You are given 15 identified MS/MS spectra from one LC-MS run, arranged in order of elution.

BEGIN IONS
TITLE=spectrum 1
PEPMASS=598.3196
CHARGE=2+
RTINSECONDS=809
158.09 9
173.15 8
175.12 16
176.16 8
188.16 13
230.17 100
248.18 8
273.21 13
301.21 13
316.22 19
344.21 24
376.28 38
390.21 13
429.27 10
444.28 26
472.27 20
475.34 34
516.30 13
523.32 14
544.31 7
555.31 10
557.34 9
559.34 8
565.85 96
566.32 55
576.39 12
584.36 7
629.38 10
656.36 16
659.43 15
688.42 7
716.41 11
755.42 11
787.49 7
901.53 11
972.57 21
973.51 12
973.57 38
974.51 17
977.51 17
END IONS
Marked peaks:
* 175.12 = y1+ +R
* 301.21 = b1+ +[+229.1629]-A
* 429.27 = b2+ +Q
* 516.30 = b3+ +S
* 629.38 = b4+ +L
* 716.41 = b5+ +S
* 158.09 = y1-NH3+
* 273.21 = a1+
* 688.42 = a5+
* 566.32 = parent-CH4SO++
* 230.17 = cleaved tag
Putative peptide: [+229.1629]-AQSLSM[+15.9949]GTR, 90%
Modified residues: a TMT 6/10/11-plex tag on the N-terminus and oxidation on M6
Molecular formula: C45[13C]4H87N14[15N]O17S
Share of listed intensity explained: 32%
Bond coverage: 6 of 8
Taxon: Homo sapiens
Precursor neutral mass: 1194.625 Da

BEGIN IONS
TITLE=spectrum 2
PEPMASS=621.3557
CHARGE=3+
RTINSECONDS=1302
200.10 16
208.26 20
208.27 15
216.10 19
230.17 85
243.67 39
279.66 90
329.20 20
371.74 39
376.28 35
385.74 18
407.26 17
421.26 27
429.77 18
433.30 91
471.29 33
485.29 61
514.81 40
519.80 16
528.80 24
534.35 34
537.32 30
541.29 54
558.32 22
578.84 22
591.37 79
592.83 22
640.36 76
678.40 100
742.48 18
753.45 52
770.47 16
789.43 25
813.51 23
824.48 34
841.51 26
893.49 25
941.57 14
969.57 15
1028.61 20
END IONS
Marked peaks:
* 376.28 = y1+ +K[+229.1629]
* 433.30 = y2+ +G
* 534.35 = y3+ +T
* 591.37 = y4+ +G
* 678.40 = y5+ +S
* 893.49 = y7+ +SQ
* 558.32 = b3+ +[+229.1629]-GRD
* 279.66 = b3++
* 329.20 = b4++ +V
* 770.47 = b5+ +I
* 385.74 = b5++
* 841.51 = b6+ +A
* 421.26 = b6++
* 969.57 = b7+ +Q
* 485.29 = b7++
* 528.80 = b8++ +S
* 592.83 = b9++ +Q
* 789.43 = y6-NH3+
* 541.29 = b3-NH3+
* 640.36 = b4-NH3+
* 753.45 = b5-NH3+
* 824.48 = b6-NH3+
* 519.80 = b8-H2O++
* 742.48 = a5+
* 813.51 = a6+
* 941.57 = a7+
* 200.10 = int AQ
* 216.10 = int QS
* 230.17 = cleaved tag
Putative peptide: [+229.1629]-GRDVIAQSQSGTGK[+229.1629], 99%
Modified residues: a TMT 6/10/11-plex tag on the N-terminus and a TMT 6/10/11-plex tag on K14
Molecular formula: C72[13C]8H138N22[15N]2O26
Share of listed intensity explained: 80%
Bond coverage: 11 of 13
Taxon: Homo sapiens
Precursor neutral mass: 1861.045 Da

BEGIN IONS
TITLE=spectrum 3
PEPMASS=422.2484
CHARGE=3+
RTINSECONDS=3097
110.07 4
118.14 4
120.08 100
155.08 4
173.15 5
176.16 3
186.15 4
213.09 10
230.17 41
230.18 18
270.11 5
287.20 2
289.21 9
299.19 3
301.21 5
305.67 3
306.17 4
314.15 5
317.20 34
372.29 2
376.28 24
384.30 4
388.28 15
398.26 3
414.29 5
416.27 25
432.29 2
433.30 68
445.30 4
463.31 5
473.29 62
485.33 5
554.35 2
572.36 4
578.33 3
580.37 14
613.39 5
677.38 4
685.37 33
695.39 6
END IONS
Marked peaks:
* 376.28 = y1+ +K[+229.1629]
* 433.30 = y2+ +G
* 580.37 = y3+ +F
* 695.39 = y4+ +D
* 317.20 = b1+ +[+229.1629]-S
* 416.27 = b2+ +V
* 473.29 = b3+ +G
* 685.37 = b5+ +PD
* 677.38 = y4-H2O+
* 398.26 = b2-H2O+
* 289.21 = a1+
* 388.28 = a2+
* 445.30 = a3+
* 155.08 = int GP
* 213.09 = int PD
* 270.11 = int GPD
* 120.08 = imm(F)
* 230.17 = cleaved tag
Putative peptide: [+229.1629]-SVGPDFGK[+229.1629], 99%
Modified residues: a TMT 6/10/11-plex tag on the N-terminus and a TMT 6/10/11-plex tag on K8
Molecular formula: C52[13C]8H95N11[15N]2O16
Share of listed intensity explained: 83%
Bond coverage: 7 of 7
Taxon: Homo sapiens
Precursor neutral mass: 1263.723 Da

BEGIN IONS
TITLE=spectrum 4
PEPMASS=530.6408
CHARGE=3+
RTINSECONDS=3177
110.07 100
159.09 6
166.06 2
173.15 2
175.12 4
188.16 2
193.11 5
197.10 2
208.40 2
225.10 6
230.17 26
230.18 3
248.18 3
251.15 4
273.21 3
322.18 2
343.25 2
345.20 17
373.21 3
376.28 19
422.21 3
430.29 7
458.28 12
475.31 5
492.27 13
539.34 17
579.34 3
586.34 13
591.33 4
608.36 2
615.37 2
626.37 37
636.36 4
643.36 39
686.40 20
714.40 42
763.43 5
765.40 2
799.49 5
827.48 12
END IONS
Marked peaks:
* 376.28 = y1+ +K[+229.1629]
* 539.34 = y2+ +Y
* 626.37 = y3+ +S
* 763.43 = y4+ +H
* 345.20 = b1+ +[+229.1629]-D
* 458.28 = b2+ +I
* 586.34 = b3+ +Q
* 643.36 = b4+ +G
* 714.40 = b5+ +A
* 827.48 = b6+ +L
* 608.36 = y3-H2O+
* 373.21 = y4-H2O++
* 430.29 = a2+
* 615.37 = a4+
* 686.40 = a5+
* 799.49 = a6+
* 197.10 = int HS-CO
* 225.10 = int HS
* 251.15 = int LH
* 110.07 = imm(H)
* 230.17 = cleaved tag
Putative peptide: [+229.1629]-DIQGALHSYK[+229.1629], 99%
Modified residues: a TMT 6/10/11-plex tag on the N-terminus and a TMT 6/10/11-plex tag on K10
Molecular formula: C66[13C]8H118N16[15N]2O20
Share of listed intensity explained: 84%
Bond coverage: 9 of 9
Taxon: Homo sapiens
Precursor neutral mass: 1588.901 Da

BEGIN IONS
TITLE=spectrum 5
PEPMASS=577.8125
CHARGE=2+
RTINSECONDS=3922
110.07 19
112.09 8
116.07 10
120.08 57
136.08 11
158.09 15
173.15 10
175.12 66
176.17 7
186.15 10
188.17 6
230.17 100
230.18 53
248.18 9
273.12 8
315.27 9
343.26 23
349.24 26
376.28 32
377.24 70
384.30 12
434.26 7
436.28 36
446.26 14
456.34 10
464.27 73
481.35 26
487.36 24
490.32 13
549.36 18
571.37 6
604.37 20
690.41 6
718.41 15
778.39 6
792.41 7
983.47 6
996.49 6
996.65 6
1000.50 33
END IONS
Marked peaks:
* 175.12 = y1+ +R
* 778.39 = y6+
* 377.24 = b1+ +[+229.1629]-F
* 490.32 = b2+ +L
* 604.37 = b3+ +N
* 718.41 = b4+ +N
* 158.09 = y1-NH3+
* 273.12 = y2-NH3+
* 349.24 = a1+
* 690.41 = a4+
* 112.09 = imm(R-NH3)
* 120.08 = imm(F)
* 230.17 = cleaved tag
Putative peptide: [+229.1629]-FLNNFDR, 99%
Modified residues: a TMT 6/10/11-plex tag on the N-terminus
Molecular formula: C50[13C]4H80N13[15N]O14
Share of listed intensity explained: 46%
Bond coverage: 5 of 6
Taxon: Homo sapiens
Precursor neutral mass: 1153.610 Da

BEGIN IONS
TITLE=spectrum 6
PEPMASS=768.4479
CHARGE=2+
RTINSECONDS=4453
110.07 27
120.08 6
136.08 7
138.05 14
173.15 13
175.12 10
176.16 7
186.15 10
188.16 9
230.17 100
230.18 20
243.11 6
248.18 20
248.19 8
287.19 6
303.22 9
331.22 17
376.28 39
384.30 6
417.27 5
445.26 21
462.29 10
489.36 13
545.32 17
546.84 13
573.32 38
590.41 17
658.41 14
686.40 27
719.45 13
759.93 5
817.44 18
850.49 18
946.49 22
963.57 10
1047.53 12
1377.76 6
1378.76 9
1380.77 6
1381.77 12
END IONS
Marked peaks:
* 376.28 = y1+ +K[+229.1629]
* 489.36 = y2+ +L
* 590.41 = y3+ +T
* 719.45 = y4+ +E
* 850.49 = y5+ +M
* 963.57 = y6+ +L
* 331.22 = b1+ +[+229.1629]-T
* 445.26 = b2+ +N
* 573.32 = b3+ +Q
* 686.40 = b4+ +L
* 817.44 = b5+ +M
* 946.49 = b6+ +E
* 1047.53 = b7+ +T
* 303.22 = a1+
* 417.27 = a2+
* 545.32 = a3+
* 658.41 = a4+
* 759.93 = parent-NH3++
* 243.11 = int NQ
* 230.17 = cleaved tag
Putative peptide: [+229.1629]-TNQLMETLK[+229.1629], 99%
Modified residues: a TMT 6/10/11-plex tag on the N-terminus and a TMT 6/10/11-plex tag on K9
Molecular formula: C61[13C]8H120N14[15N]2O20S
Share of listed intensity explained: 66%
Bond coverage: 8 of 8
Taxon: Homo sapiens
Precursor neutral mass: 1534.881 Da

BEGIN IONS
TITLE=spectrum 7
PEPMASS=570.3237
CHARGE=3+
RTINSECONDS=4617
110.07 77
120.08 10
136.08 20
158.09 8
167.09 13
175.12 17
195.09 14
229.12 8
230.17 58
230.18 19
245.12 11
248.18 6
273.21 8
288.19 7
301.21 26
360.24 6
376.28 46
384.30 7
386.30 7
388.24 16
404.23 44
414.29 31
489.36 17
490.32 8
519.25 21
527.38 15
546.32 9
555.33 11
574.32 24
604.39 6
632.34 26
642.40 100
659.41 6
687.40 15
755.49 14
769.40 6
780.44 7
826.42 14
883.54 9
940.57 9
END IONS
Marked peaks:
* 175.12 = y1+ +R
* 404.23 = y4+ +AAS
* 519.25 = y5+ +D
* 632.34 = y6+ +L
* 769.40 = y7+ +H
* 826.42 = y8+ +G
* 301.21 = b1+ +[+229.1629]-A
* 414.29 = b2+ +L
* 527.38 = b3+ +L
* 642.40 = b4+ +D
* 755.49 = b5+ +L
* 883.54 = b6+ +Q
* 940.57 = b7+ +G
* 158.09 = y1-NH3+
* 245.12 = y2-NH3+
* 273.21 = a1+
* 386.30 = a2+
* 167.09 = int GH-CO
* 195.09 = int GH
* 229.12 = int LD
* 110.07 = imm(H)
* 230.17 = cleaved tag
Putative peptide: [+229.1629]-ALLDLQGHLDAASR, 99%
Modified residues: a TMT 6/10/11-plex tag on the N-terminus
Molecular formula: C71[13C]4H126N21[15N]O23
Share of listed intensity explained: 69%
Bond coverage: 11 of 13
Taxon: Homo sapiens
Precursor neutral mass: 1707.949 Da

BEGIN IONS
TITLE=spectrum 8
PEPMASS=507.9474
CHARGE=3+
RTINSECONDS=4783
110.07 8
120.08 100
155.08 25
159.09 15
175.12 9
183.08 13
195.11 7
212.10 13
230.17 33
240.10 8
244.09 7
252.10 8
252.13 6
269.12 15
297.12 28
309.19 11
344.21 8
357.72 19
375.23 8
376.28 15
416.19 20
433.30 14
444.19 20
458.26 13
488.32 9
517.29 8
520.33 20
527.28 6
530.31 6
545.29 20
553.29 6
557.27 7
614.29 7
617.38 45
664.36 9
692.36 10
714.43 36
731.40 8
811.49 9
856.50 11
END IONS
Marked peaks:
* 175.12 = y1+ +R
* 375.23 = y3+ +IS
* 488.32 = y4+ +I
* 731.40 = y6+ +NE
* 344.21 = b1+ +[+229.1629]-N
* 458.26 = b2+ +N
* 545.29 = b3+ +S
* 692.36 = b4+ +F
* 527.28 = b3-H2O+
* 517.29 = a3+
* 664.36 = a4+
* 120.08 = imm(F)
* 230.17 = cleaved tag
Putative peptide: [+229.1629]-NNSFVNEIISR, 99%
Modified residues: a TMT 6/10/11-plex tag on the N-terminus
Molecular formula: C63[13C]4H109N18[15N]O21
Share of listed intensity explained: 38%
Bond coverage: 8 of 10
Taxon: Homo sapiens
Precursor neutral mass: 1520.820 Da

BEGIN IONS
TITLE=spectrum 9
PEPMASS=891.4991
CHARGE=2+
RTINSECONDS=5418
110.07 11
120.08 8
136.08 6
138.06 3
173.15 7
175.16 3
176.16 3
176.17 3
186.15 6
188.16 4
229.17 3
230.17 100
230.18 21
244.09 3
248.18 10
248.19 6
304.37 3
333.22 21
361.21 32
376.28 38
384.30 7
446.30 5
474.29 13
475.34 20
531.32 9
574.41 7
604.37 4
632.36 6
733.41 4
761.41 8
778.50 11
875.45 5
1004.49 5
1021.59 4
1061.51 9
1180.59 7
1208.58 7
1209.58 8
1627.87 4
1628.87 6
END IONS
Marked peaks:
* 376.28 = y1+ +K[+229.1629]
* 475.34 = y2+ +V
* 574.41 = y3+ +V
* 778.50 = y5+ +GF
* 1021.59 = y8+ +GGE
* 361.21 = b1+ +[+229.1629]-M
* 474.29 = b2+ +L
* 531.32 = b3+ +G
* 632.36 = b4+ +T
* 761.41 = b5+ +E
* 875.45 = b7+ +GG
* 1004.49 = b8+ +E
* 1061.51 = b9+ +G
* 1208.58 = b10+ +F
* 333.22 = a1+
* 446.30 = a2+
* 604.37 = a4+
* 733.41 = a5+
* 1180.59 = a10+
* 244.09 = int EGG
* 120.08 = imm(F)
* 230.17 = cleaved tag
* 1209.58 = b10+ isotope
Putative peptide: [+229.1629]-MLGTEGGEGFVVK[+229.1629], 99%
Modified residues: a TMT 6/10/11-plex tag on the N-terminus and a TMT 6/10/11-plex tag on K13
Molecular formula: C74[13C]8H134N16[15N]2O23S
Share of listed intensity explained: 76%
Bond coverage: 11 of 12
Taxon: Homo sapiens
Precursor neutral mass: 1780.984 Da

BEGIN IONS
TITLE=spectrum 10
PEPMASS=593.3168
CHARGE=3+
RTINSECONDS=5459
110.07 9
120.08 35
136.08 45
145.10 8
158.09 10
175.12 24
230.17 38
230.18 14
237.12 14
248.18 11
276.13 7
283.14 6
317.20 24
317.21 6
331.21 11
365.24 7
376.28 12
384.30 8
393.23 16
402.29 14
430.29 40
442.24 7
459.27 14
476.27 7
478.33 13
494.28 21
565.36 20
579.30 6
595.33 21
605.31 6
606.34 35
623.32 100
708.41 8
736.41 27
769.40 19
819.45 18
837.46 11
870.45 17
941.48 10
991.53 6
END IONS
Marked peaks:
* 175.12 = y1+ +R
* 331.21 = y3+ +GV
* 459.27 = y4+ +Q
* 606.34 = y5+ +F
* 769.40 = y6+ +Y
* 870.45 = y7+ +T
* 941.48 = y8+ +A
* 393.23 = b1+ +[+229.1629]-Y
* 494.28 = b2+ +T
* 623.32 = b3+ +E
* 736.41 = b4+ +I
* 837.46 = b5+ +T
* 158.09 = y1-NH3+
* 442.24 = y4-NH3+
* 476.27 = b2-H2O+
* 605.31 = b3-H2O+
* 819.45 = b5-H2O+
* 991.53 = b7-H2O+
* 365.24 = a1+
* 595.33 = a3+
* 708.41 = a4+
* 276.13 = int FQ
* 120.08 = imm(F)
* 136.08 = imm(Y)
* 230.17 = cleaved tag
Putative peptide: [+229.1629]-YTEITATYFQGVR, 99%
Modified residues: a TMT 6/10/11-plex tag on the N-terminus
Molecular formula: C79[13C]4H125N18[15N]O24
Share of listed intensity explained: 72%
Bond coverage: 11 of 12
Taxon: Homo sapiens
Precursor neutral mass: 1776.929 Da

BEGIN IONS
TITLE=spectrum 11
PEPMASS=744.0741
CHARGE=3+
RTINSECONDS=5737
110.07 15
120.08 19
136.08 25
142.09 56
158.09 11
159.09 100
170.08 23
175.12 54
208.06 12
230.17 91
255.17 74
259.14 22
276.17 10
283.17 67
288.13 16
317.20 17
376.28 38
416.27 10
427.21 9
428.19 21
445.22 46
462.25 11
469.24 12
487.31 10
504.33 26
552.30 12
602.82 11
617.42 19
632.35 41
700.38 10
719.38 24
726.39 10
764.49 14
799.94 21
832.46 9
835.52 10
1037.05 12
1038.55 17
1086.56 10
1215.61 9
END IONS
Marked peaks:
* 376.28 = y1+ +K[+229.1629]
* 504.33 = y2+ +Q
* 617.42 = y3+ +L
* 764.49 = y4+ +F
* 835.52 = y5+ +A
* 799.94 = y11++
* 317.20 = b1+ +[+229.1629]-S
* 416.27 = b2+ +V
* 632.35 = b4+ +TD
* 719.38 = b5+ +S
* 832.46 = b6+ +I
* 552.30 = b8++ +RD
* 487.31 = y2-NH3+
* 1086.56 = b8-NH3+
* 1215.61 = b9-NH3+
* 120.08 = imm(F)
* 136.08 = imm(Y)
* 230.17 = cleaved tag
Putative peptide: [+229.1629]-SVTDSIRDEYAFLQK[+229.1629], 99%
Modified residues: a TMT 6/10/11-plex tag on the N-terminus and a TMT 6/10/11-plex tag on K15
Molecular formula: C94[13C]8H162N22[15N]2O31
Share of listed intensity explained: 40%
Bond coverage: 11 of 14
Taxon: Homo sapiens
Precursor neutral mass: 2229.200 Da

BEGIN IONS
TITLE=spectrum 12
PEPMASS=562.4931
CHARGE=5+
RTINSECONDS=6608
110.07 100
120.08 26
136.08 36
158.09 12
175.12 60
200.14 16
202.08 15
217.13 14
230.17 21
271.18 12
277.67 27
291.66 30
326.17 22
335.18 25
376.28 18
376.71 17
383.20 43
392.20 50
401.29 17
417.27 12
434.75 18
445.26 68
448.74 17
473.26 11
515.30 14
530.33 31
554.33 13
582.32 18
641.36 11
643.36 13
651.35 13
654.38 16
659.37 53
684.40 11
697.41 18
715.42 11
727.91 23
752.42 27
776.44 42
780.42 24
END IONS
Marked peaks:
* 175.12 = y1+ +R
* 401.29 = y3+ +LL
* 530.33 = y4+ +E
* 659.37 = y5+ +E
* 654.38 = y10++
* 727.91 = y11++ +F
* 776.44 = y12++ +P
* 445.26 = b2+ +[+229.1629]-TN
* 582.32 = b3+ +H
* 291.66 = b3++
* 335.18 = b4++ +S
* 392.20 = b5++ +N
* 448.74 = b6++ +I
* 158.09 = y1-NH3+
* 271.18 = y2-NH3+
* 641.36 = y5-H2O+
* 651.35 = b4-H2O+
* 326.17 = b4-H2O++
* 383.20 = b5-H2O++
* 417.27 = a2+
* 554.33 = a3+
* 202.08 = int SN
* 643.36 = int PFIRE
* 780.42 = int PFIREH
* 110.07 = imm(H)
* 120.08 = imm(F)
* 230.17 = cleaved tag
Putative peptide: [+229.1629]-TNHSNIMDDPFIREHIEELLR, 99%
Modified residues: a TMT 6/10/11-plex tag on the N-terminus
Molecular formula: C119[13C]4H195N34[15N]O38S
Share of listed intensity explained: 77%
Bond coverage: 12 of 20
Taxon: Homo sapiens
Precursor neutral mass: 2807.429 Da

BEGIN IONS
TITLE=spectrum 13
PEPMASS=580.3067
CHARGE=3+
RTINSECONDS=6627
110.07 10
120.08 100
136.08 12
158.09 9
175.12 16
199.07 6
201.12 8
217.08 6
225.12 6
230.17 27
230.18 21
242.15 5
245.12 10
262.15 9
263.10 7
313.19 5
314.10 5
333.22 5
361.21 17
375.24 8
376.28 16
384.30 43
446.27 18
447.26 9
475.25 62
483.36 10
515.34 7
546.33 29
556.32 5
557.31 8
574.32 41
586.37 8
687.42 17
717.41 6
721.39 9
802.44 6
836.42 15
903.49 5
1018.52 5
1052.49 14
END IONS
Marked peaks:
* 175.12 = y1+ +R
* 262.15 = y2+ +S
* 375.24 = y3+ +L
* 446.27 = y4+ +A
* 687.42 = y6+ +LQ
* 802.44 = y7+ +D
* 903.49 = y8+ +T
* 1018.52 = y9+ +D
* 361.21 = b1+ +[+229.1629]-M
* 475.25 = b2+ +N
* 574.32 = b3+ +V
* 721.39 = b4+ +F
* 836.42 = b5+ +D
* 1052.49 = b7+ +TD
* 158.09 = y1-NH3+
* 245.12 = y2-NH3+
* 333.22 = a1+
* 447.26 = a2+
* 546.33 = a3+
* 199.07 = int DT-H2O
* 201.12 = int LS
* 217.08 = int DT
* 242.15 = int LQ
* 263.10 = int FD
* 313.19 = int LQA
* 120.08 = imm(F)
* 230.17 = cleaved tag
Putative peptide: [+229.1629]-MNVFDTDLQALSR, 99%
Modified residues: a TMT 6/10/11-plex tag on the N-terminus
Molecular formula: C72[13C]4H124N19[15N]O24S
Share of listed intensity explained: 75%
Bond coverage: 11 of 12
Taxon: Homo sapiens
Precursor neutral mass: 1737.898 Da

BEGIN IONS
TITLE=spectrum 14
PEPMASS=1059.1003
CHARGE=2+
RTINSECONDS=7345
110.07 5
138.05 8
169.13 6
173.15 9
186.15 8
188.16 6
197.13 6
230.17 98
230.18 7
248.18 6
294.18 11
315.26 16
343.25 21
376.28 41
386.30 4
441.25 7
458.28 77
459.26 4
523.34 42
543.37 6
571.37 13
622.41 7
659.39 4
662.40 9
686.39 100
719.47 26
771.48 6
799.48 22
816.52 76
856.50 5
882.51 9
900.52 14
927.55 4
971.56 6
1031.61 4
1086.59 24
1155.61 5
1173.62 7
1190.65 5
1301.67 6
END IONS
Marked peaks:
* 376.28 = y1+ +K[+229.1629]
* 523.34 = y2+ +F
* 622.41 = y3+ +V
* 719.47 = y4+ +P
* 816.52 = y5+ +P
* 1031.61 = y7+ +SQ
* 343.25 = b1+ +[+229.1629]-L
* 458.28 = b2+ +D
* 571.37 = b3+ +L
* 686.39 = b4+ +D
* 799.48 = b5+ +L
* 900.52 = b6+ +T
* 971.56 = b7+ +A
* 1086.59 = b8+ +D
* 1173.62 = b9+ +S
* 1301.67 = b10+ +Q
* 927.55 = y6-NH3+
* 882.51 = b6-H2O+
* 1155.61 = b9-H2O+
* 315.26 = a1+
* 543.37 = a3+
* 771.48 = a5+
* 169.13 = int PV-CO
* 197.13 = int PV
* 294.18 = int PPV
* 441.25 = int PPVF
* 230.17 = cleaved tag
Putative peptide: [+229.1629]-LDLDLTADSQPPVFK[+229.1629], 99%
Modified residues: a TMT 6/10/11-plex tag on the N-terminus and a TMT 6/10/11-plex tag on K15
Molecular formula: C91[13C]8H159N19[15N]2O29
Share of listed intensity explained: 89%
Bond coverage: 14 of 14
Taxon: Homo sapiens
Precursor neutral mass: 2116.186 Da

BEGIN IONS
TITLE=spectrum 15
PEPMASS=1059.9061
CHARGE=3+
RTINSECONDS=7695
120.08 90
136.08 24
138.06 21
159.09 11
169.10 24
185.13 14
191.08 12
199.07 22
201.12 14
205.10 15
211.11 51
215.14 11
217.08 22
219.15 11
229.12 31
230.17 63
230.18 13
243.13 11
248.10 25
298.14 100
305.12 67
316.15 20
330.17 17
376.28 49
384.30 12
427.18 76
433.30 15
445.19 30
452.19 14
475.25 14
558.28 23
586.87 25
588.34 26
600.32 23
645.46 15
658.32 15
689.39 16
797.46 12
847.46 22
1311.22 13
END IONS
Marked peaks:
* 376.28 = y1+ +K[+229.1629]
* 645.46 = y3+ +IR
* 586.87 = y7++
* 229.12 = b2+ +[+42.0106]-SV
* 316.15 = b3+ +S
* 445.19 = b4+ +E
* 558.28 = b5+ +I
* 211.11 = b2-H2O+
* 298.14 = b3-H2O+
* 427.18 = b4-H2O+
* 201.12 = a2+
* 185.13 = int LA
* 199.07 = int SE-H2O
* 205.10 = int GF
* 215.14 = int EI-CO
* 217.08 = int SE
* 243.13 = int EI
* 330.17 = int SEI
* 120.08 = imm(F)
* 230.17 = cleaved tag
Putative peptide: [+42.0106]-SVSEIFVELQGFLAAEQDIREEIRK[+229.1629], 90%
Modified residues: acetylation on the N-terminus and a TMT 6/10/11-plex tag on K25
Molecular formula: C139[13C]4H230N35[15N]O45
Share of listed intensity explained: 64%
Bond coverage: 7 of 24
Taxon: Homo sapiens
Precursor neutral mass: 3176.696 Da

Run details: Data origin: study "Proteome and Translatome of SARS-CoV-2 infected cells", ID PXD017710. The specimen is from Homo sapiens. Digestion: trypsin. Instrument: Q Exactive HF (fragmentation by HCD).